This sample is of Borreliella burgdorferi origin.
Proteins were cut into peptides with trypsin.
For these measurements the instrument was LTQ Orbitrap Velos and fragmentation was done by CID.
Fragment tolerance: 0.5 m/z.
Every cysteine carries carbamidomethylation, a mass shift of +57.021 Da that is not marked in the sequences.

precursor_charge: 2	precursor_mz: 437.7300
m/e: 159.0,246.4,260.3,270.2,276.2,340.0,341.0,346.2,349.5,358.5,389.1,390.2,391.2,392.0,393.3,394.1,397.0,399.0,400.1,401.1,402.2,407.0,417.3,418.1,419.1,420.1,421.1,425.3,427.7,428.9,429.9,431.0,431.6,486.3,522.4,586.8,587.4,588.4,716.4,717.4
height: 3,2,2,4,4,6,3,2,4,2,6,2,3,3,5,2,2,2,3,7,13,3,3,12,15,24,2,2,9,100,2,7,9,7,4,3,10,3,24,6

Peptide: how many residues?
The peptide is 8 residues long.

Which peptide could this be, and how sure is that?
ASETPELK - 99%

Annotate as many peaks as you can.
b2 (159.0), y2 (260.3), b3-H2O (270.2), y7++ (402.2), precursor-H2O++ (428.9), y5 (587.4), y5 iso1 (588.4), y6 (716.4), y6 iso1 (717.4)

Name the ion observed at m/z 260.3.
What appears at m/z 260.3 is y2, namely the last 2 residues (LK), charge 1+.

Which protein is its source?
Glyceraldehyde-3-phosphate dehydrogenase (gap, P46795), residues 266 to 273.

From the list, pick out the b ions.
b2.